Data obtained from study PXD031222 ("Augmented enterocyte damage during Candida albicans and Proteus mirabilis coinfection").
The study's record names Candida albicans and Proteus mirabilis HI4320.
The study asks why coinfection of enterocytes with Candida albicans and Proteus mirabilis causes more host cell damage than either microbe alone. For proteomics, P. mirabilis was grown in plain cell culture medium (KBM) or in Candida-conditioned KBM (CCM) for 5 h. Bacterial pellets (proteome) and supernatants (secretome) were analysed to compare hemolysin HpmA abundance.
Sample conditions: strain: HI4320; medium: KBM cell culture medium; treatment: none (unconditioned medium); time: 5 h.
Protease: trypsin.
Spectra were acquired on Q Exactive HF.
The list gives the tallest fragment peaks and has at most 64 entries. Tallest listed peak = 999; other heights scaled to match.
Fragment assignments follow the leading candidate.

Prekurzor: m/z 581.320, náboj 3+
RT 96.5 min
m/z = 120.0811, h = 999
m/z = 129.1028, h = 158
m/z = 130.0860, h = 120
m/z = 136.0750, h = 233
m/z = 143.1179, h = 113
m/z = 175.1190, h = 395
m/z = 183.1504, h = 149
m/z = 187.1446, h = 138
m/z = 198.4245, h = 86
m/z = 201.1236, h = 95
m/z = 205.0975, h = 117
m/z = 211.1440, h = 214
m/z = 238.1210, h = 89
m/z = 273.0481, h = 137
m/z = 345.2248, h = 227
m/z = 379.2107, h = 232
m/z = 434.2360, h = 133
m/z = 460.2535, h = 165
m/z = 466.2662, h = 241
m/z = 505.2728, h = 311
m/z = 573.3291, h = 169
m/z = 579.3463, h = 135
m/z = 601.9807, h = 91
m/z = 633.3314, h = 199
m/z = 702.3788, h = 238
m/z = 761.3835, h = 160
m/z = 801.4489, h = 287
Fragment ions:
175.1190 → y1+
434.2360 → y4+
505.2728 → y5+
633.3314 → y6+
761.3835 → y7+
466.2662 → b5+
579.3463 → b6+
238.1210 → b3-H2O+
Proposed sequence: PSAPLITSTLQQAASTR
Probability: 90%
PTMs: none
Chemical formula: C74H128N22O26
Monoisotopic mass: 1740.9370 Da
Explained intensity: 30%
Source protein: DNA topoisomerase 1 (topA, B4EW25)
Position in protein: 280-296
Observed mass: 1740.938 Da